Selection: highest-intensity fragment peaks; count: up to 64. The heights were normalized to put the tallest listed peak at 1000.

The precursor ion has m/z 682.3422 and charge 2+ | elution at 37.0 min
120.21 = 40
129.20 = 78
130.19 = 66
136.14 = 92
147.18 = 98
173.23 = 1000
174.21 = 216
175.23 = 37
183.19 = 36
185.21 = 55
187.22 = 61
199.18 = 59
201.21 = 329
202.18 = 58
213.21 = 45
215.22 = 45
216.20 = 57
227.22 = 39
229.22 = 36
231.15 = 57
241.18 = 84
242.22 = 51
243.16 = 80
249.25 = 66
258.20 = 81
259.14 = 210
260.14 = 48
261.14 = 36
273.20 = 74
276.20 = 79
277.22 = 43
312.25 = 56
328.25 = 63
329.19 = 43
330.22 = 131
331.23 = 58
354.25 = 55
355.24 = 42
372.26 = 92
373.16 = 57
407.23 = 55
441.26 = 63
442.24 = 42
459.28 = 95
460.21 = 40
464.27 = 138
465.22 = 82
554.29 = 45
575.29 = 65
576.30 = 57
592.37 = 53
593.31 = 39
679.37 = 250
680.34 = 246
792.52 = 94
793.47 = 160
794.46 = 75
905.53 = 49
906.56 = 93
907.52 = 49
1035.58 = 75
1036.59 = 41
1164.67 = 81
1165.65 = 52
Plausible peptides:
1. SIEELISQGMEK - 99%
Mods: none; Formula: C57H98N14O22S; Theoretical neutral mass: 1362.6701 Da; Intensity explained: 51%; Bond coverage: 10 of 11; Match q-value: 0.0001; Protein match: Large ribosomal subunit protein P2 (725884, A0A7M7G7A1); Protein positions: 50-61; Measured neutral mass: 1362.670 Da; Residues the ladder does not order: S1-I2
Fragment matches: y1-H2O (129.20), y1 (147.18), a2 (173.23), b2-H2O (183.19), b2 (201.21), y2-H2O (258.20), y2-NH3 (259.14), y2 (276.20), b3-H2O (312.25), b3 (330.22), y3 (407.23), b4-H2O (441.26), b4 (459.28), b4 iso1 (460.21), y4 (464.27), b5-H2O (554.29), y5-NH3 (575.29), y5 (592.37), y6 (679.37), y7 (792.52), y8 (905.53)

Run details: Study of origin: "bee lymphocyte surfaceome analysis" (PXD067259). Sample from Apis mellifera. Sample details: material: hemocytes; extract: cell-surface tryptic shaving peptides. Peptides were produced with trypsin as the protease. Instrument and fragmentation method: Orbitrap Exploris 240, HCD. MS2 resolution: low (0.5 m/z tolerance).